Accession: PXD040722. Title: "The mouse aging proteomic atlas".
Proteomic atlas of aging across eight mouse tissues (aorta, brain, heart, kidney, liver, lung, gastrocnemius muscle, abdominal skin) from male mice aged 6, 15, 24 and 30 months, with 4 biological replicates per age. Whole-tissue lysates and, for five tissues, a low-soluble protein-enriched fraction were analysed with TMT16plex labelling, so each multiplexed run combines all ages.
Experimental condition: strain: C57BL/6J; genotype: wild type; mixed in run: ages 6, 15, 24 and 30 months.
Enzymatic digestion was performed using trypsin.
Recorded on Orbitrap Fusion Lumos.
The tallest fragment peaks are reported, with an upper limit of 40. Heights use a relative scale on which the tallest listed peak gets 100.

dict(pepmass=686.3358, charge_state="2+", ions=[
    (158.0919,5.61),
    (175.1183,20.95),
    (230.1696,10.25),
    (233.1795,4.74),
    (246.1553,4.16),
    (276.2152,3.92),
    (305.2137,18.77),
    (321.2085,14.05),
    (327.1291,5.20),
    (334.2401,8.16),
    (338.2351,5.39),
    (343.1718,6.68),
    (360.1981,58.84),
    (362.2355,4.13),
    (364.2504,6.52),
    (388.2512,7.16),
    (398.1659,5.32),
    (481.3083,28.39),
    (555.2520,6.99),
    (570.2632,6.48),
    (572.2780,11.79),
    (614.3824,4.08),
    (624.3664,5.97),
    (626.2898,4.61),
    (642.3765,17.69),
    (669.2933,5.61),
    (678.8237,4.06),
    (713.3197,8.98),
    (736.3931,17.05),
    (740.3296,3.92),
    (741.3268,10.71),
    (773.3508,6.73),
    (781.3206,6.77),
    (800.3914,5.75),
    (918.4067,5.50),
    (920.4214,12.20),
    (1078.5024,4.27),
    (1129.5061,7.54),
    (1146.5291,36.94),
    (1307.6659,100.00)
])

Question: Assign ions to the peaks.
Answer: 175.1183 (y1), 246.1553 (y2), 360.1981 (y3), 572.2780 (y5), 773.3508 (y7), 920.4214 (y8), 800.3914 (b4), 158.0919 (y1-NH3), 343.1718 (y3-NH3), 555.2520 (y5-NH3), 669.2933 (y6-NH3), 736.3931 (b4-CH4SO), 327.1291 (internal NPD), 398.1659 (internal PDNA), 305.2137 (intact tag)

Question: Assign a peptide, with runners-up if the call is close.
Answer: (+304.21)-M(+15.99)FSNPDNAR
Estimated confidence: almost certain

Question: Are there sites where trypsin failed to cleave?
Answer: There are none.

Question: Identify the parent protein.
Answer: Anion exchange protein (Slc4a4, A0A668KM61), residues 237 to 245.

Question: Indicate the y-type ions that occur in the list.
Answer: y1, y2, y3, y5, y7 and y8.